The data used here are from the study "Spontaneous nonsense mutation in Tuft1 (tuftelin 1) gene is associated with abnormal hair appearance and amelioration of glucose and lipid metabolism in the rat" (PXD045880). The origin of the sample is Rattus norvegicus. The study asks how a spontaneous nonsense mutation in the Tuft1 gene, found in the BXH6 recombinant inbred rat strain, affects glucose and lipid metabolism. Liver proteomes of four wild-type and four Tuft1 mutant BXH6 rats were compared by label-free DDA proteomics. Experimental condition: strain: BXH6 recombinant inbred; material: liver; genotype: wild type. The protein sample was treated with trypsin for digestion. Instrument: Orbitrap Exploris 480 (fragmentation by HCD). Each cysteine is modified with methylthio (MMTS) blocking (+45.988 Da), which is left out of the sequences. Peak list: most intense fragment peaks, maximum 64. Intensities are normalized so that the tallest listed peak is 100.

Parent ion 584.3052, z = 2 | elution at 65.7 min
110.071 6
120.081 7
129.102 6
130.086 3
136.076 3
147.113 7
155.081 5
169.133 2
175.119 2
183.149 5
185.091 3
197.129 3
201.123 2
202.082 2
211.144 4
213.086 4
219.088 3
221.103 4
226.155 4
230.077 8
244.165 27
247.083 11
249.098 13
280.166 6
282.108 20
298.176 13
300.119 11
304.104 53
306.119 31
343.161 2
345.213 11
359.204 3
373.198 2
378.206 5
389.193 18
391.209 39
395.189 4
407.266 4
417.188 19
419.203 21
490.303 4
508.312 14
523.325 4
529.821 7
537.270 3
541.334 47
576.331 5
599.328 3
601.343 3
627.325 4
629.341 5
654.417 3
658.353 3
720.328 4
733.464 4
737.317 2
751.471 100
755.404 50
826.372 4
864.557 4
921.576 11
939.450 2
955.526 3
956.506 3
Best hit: DPSLPGLEPSR
Match probability: 99%
Modified residues: none; Calculated mass: 1166.5932 Da; Bond coverage: 6 of 10; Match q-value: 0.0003; Precursor neutral mass: 1166.596 Da
Annotation:
mz,ion
175.119,y1
359.204,y3
658.353,y6
755.404,y7
378.206,y7++
955.526,y9
213.086,b2
300.119,b3
282.108,b3-H2O
395.189,b4-H2O
185.091,a2